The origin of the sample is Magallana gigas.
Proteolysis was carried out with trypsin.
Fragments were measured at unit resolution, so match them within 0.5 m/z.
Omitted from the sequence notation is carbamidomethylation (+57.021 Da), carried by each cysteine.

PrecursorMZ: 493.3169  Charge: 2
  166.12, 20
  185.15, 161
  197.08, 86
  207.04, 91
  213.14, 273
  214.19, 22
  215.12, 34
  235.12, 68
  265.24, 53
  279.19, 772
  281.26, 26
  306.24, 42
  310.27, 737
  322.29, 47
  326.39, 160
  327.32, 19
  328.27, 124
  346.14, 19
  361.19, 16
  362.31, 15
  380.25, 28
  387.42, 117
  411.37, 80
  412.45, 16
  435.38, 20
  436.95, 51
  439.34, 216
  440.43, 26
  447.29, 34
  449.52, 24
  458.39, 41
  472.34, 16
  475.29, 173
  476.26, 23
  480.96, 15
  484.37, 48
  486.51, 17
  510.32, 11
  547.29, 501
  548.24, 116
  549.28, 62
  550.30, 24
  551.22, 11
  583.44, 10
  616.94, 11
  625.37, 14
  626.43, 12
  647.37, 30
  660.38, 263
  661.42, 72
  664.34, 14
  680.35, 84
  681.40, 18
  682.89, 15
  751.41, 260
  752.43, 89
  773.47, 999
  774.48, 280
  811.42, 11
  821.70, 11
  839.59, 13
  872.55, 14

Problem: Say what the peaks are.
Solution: 547.29 -> y5, 660.38 -> y6 +L, 773.47 -> y7 +I, 387.42 -> y7^2+, 436.95 -> y8^2+ +V, 213.14 -> b2 +LV, 326.39 -> b3 +I, 439.34 -> b4 +L, 185.15 -> a2, 411.37 -> a4, 484.37 -> precursor-18^2+, 440.43 -> b4 13C, 548.24 -> y5 13C, 661.42 -> y6 13C, 774.48 -> y7 13C

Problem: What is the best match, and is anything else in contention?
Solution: LVILGETIK, almost certain

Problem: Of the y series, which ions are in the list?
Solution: y5, y6, y7 and y8.

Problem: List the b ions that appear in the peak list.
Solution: b2, b3 and b4.

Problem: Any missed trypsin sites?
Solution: No, none.

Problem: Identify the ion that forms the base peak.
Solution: Peak at m/z 773.47, assigned y7: the last 7 residues (ILGETIK), charge 1+.